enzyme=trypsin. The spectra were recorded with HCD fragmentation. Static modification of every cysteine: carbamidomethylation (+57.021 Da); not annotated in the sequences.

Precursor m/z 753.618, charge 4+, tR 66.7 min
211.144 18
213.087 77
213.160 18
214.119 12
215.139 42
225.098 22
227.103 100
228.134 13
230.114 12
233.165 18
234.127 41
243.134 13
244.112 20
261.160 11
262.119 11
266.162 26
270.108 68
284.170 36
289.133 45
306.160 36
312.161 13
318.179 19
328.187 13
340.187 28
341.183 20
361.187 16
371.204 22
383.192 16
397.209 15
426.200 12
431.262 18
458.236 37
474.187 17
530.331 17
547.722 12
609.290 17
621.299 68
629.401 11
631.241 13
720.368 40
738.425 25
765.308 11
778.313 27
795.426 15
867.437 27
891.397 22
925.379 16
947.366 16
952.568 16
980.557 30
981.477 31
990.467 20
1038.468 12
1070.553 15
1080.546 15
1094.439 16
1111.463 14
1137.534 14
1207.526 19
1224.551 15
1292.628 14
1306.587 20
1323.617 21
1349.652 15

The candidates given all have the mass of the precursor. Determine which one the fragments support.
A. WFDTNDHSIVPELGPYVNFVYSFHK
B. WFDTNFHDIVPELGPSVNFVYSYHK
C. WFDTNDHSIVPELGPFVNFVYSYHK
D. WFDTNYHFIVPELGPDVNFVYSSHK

It is D, WFDTNYHFIVPELGPDVNFVYSSHK.

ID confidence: 99%
Interpreted peaks:
y2: 284.170
y3: 371.204
y4: 458.236
y5: 621.299
y6: 720.368
y7: 867.437
y8: 981.477
y9: 1080.546
y11: 1292.628
y12: 1349.652
b8: 1111.463
b9: 1224.551
b10: 1323.617
y2-H2O: 266.162
b7-NH3: 947.366
b7-NH3^2: 474.187
b8-NH3: 1094.439
b8-NH3^2: 547.722
b9-NH3: 1207.526
b10-NH3: 1306.587
b19-H2O^2: 1137.534
a2: 306.160
internal GPD: 270.108
internal PEL: 340.187
internal VNF: 361.187
internal LGPD: 383.192
internal PELG: 397.209
internal PDVN: 426.200
internal PELGPD: 609.290